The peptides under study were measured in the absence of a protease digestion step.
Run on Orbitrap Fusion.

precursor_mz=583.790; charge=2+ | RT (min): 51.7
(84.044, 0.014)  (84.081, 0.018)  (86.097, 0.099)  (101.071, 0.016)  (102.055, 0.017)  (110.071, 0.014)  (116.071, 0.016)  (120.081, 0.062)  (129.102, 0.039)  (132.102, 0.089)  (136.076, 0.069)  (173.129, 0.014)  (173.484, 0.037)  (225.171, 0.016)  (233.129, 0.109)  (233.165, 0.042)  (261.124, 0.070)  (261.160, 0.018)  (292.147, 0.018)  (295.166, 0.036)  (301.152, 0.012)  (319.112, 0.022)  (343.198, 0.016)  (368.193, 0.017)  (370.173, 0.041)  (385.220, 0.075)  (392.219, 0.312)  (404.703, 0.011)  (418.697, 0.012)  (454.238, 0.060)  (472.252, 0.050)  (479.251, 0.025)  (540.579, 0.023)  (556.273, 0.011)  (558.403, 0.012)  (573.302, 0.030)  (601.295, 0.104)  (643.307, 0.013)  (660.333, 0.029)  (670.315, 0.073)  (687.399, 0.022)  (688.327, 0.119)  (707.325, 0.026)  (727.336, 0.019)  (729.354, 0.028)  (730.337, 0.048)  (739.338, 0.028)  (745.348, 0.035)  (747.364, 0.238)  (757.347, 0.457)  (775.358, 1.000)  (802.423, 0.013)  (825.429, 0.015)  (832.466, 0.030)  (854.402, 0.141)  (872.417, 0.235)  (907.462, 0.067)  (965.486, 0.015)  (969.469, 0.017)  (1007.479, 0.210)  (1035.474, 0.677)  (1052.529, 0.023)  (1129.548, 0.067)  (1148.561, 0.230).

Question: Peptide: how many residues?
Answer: 10 residues long.

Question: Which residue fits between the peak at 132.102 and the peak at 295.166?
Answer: Gap of 163.064 observed, consistent with residue mass 163.063 for tyrosine (Y).

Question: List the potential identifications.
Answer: RLDSESSPYL
Estimated probability: 99%

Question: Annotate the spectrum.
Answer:
775.358,b7
1035.474,b9
757.347,b7-H2O
392.219,y3
747.364,a7
872.417,b8
1007.479,a9
854.402,b8-H2O
688.327,b6
233.129,internal PY-CO
601.295,b5
86.097,imm L/I
132.102,y1
385.220,b3
670.315,b6-H2O
261.124,internal PY
136.076,imm Y
454.238,b4-H2O
472.252,b4
295.166,y2
573.302,a5
660.333,a6
479.251,y4
292.147,b5-H2O²⁺
368.193,b3-NH3
102.055,imm E
84.044,imm E-H2O
301.152,b5²⁺

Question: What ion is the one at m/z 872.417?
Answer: m/z 872.417 is assigned as b8, that is, the first 8 residues (RLDSESSP), charge 1+.

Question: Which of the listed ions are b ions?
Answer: b3, b4, b5, b6, b7, b8 and b9.

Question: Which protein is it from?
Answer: Steroid hormone receptor ERR2 (ESRRB, O95718), residues 188 to 197.